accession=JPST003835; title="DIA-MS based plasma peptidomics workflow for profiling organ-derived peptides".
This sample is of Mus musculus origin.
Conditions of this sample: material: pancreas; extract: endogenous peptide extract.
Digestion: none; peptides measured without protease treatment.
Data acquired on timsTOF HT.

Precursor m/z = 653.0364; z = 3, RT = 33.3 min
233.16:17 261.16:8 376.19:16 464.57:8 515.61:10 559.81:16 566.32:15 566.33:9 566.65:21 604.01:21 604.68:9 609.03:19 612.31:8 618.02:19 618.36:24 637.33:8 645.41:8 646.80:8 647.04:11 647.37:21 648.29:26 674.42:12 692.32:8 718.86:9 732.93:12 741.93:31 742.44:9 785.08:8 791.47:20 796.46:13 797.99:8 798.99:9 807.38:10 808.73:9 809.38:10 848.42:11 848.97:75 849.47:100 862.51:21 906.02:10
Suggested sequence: FIDVHVKLPRFKIEES
How sure: 90%
PTMs: none
Share of listed intensity explained: 57%
Protein match: Leukocyte elastase inhibitor A (Serpinb1a, Q9D154)
Location: 266-281
Protein's organism: Mus musculus
Residues whose order the peaks leave open: V6-K7, L8-S16
Interpreted peaks: 233.16 -> a_2, 261.16 -> b_2, 376.19 -> b_3, 559.81 -> y_9++, 566.32 -> y_14+++, 566.65 -> y_14+++ iso1, 604.01 -> y_15+++, 612.31 -> b_5, 647.04 -> precursor-H2O+++, 647.37 -> precursor-NH3+++, 732.93 -> y_12-H2O++, 741.93 -> y_12++, 791.47 -> y_13++, 848.97 -> y_14++, 849.47 -> y_14++ iso1